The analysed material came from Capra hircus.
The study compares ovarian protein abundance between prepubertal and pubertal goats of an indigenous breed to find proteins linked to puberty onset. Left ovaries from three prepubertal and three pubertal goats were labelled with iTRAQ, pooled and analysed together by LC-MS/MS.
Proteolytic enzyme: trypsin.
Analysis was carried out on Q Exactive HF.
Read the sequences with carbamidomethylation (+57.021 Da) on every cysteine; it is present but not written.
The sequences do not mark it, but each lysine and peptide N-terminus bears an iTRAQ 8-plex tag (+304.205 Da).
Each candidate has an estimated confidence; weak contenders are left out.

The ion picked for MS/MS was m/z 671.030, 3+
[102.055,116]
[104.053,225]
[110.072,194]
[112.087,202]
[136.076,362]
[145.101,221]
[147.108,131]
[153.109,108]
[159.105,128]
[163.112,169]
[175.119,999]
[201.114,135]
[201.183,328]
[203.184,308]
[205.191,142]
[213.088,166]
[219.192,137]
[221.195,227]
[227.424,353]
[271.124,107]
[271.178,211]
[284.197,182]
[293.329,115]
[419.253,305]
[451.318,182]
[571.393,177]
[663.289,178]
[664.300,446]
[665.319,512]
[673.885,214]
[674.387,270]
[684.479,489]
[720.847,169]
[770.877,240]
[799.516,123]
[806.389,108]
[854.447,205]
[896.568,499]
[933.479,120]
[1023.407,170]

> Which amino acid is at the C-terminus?
Arginine, symbol R.

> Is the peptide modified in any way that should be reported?
Modifications to report: none.

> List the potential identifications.
NMDYMRPDIVALLR, probability 0.99

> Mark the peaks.
104.053 M immonium; 112.087 R-NH3 immonium; 136.076 Y immonium; 175.119 y1; 213.088 internal-PD; 271.178 y2-NH3; 284.197 internal-IVA; 419.253 b1; 571.393 y5; 664.300 b8(2+); 665.319 b3; 673.885 y11(2+); 674.387 y11(2+) 13C; 684.479 y6; 720.847 b9(2+); 799.516 y7; 896.568 y8

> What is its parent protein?
Myosin IXB (MYO9B, A0A452E9N9), residues 655 to 668; the same sequence is also encoded elsewhere (other genes: 5).

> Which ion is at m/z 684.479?
m/z 684.479 is due to y6, that is, the last 6 residues (IVALLR), charge 1+.